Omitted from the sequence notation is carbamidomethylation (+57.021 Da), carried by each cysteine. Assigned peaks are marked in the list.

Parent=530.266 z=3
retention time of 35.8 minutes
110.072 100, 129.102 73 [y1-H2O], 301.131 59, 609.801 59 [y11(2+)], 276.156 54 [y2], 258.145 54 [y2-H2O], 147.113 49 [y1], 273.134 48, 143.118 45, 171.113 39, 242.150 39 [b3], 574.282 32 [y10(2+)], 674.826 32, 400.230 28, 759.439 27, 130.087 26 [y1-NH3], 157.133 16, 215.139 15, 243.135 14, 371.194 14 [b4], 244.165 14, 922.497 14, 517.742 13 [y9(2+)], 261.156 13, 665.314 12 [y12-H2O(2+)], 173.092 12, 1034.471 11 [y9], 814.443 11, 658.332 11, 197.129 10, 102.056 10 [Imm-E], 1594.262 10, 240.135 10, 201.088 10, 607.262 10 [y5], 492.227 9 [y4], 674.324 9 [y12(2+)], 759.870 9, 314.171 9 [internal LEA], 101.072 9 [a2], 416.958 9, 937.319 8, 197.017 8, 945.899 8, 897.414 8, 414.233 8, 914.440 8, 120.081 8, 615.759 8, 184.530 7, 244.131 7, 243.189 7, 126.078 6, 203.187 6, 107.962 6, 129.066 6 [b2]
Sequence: AGLEAIGNQKDTDEK - 99%
Mods: none | Theoretical neutral mass: 1587.7740 Da | Backbone bonds with an ion: 9 of 14 | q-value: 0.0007 | Source protein: SPARC-like protein 1 (Sparcl1, P70663) | Protein's organism: Mus musculus | Measured neutral mass: 1587.776 Da | Stretches of unproven order: A1-G2, G7-K10, T12-D13

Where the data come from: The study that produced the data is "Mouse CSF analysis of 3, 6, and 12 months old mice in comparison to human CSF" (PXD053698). The study covers Homo sapiens and Mus musculus. Experimental condition: material: cerebrospinal fluid. The protein sample was treated with trypsin for digestion. Acquisition details: instrument Q Exactive, fragmentation HCD.